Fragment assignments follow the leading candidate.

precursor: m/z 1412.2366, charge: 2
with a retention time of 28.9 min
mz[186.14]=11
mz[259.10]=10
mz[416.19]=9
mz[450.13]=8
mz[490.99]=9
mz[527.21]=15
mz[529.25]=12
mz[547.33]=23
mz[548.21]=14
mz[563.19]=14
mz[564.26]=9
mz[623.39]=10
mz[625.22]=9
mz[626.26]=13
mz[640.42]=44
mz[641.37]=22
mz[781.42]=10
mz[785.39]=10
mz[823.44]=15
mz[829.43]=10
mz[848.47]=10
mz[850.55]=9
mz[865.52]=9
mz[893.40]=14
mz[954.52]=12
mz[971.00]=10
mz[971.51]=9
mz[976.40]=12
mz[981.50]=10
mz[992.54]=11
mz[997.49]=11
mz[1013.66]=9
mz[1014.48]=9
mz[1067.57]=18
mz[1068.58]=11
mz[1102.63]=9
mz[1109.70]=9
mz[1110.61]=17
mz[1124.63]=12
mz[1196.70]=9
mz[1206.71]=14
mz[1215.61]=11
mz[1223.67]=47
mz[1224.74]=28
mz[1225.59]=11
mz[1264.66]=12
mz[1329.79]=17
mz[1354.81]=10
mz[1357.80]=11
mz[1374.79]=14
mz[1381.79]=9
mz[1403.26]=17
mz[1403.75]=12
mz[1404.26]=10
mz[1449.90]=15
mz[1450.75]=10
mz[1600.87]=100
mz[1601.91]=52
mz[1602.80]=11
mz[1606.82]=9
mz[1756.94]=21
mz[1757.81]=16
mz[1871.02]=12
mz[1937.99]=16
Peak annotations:
416.19: b4
527.21: b5-17
623.39: b6-18
641.37: b6
823.44: b8-18
848.47: y10
850.55: y19^2
954.52: b9
1067.57: b10
1068.58: b10 M+1
1124.63: b11
1206.71: b12-17
1223.67: b12
1224.74: b12 M+1
1354.81: y29^2
1357.80: y16-17
1374.79: y16
1403.26: parent-18^2
1449.90: b14
1450.75: b14 M+1
1600.87: y18
1601.91: y18 M+1
1756.94: y20
1757.81: y20 M+1
Proposed sequence: DENGKPLSIIGVPEGVNQGAAGGTGSVTAK - 90%
Calculated mass: 2822.4410 Da
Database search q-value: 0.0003
From protein: LTD domain-containing protein (Nmar_0616, A9A383)
Organism: Nitrosopumilus maritimus
Observed mass: 2822.459 Da
Residues the ladder does not order: E2-G4, K5-P6, L7-I9, P13-E14, G15-A20, A21-K30

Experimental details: Origin (species): Nitrosopumilus maritimus SCM1. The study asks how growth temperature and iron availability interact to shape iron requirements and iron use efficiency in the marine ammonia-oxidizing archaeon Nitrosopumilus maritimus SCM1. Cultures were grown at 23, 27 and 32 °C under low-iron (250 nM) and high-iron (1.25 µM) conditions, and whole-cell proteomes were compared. The digestion used trypsin. The instrument in this experiment was Orbitrap Fusion. MS2 resolution: low (0.5 m/z tolerance).